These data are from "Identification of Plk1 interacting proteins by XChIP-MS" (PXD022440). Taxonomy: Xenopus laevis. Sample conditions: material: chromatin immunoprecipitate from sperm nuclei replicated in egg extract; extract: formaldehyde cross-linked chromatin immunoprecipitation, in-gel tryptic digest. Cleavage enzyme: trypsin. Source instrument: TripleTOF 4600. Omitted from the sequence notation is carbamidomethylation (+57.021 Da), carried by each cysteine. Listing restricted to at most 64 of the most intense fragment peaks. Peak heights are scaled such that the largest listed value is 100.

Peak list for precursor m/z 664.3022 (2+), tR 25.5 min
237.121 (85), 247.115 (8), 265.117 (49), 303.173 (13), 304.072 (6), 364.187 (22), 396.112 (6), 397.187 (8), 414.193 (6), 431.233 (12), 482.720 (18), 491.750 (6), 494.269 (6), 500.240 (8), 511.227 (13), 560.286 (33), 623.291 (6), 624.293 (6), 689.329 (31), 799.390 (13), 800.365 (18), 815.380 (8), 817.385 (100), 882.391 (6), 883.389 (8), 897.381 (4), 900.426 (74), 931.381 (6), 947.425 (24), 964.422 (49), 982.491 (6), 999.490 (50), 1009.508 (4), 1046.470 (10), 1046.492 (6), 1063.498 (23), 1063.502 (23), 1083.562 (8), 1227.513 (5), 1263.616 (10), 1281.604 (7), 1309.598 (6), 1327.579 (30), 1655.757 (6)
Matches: {"TYVM[Oxidation]QEEQQR": 0.99}
Modifications: oxidation on M4
Calculated monoisotopic mass: 1326.5874 Da
Precursor mass error: +1.8 ppm
Share of listed intensity explained: 73%
Bonds covered: 7 of 9
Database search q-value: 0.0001
Residues the ladder does not order: T1-Y2, Q9-R10
What each peak is:
mz,ion
237.121,a2
247.115,int VM[Oxidation]
265.117,b2
303.173,y2
364.187,b3
431.233,y3
482.720,y7^2+
511.227,b4
560.286,y4
689.329,y5
799.390,y6-H2O
800.365,y6-NH3
817.385,y6
897.381,b7
900.426,y7-CH4SO
964.422,y7
999.490,y8-CH4SO
1046.470,y8-NH3
1063.498,y8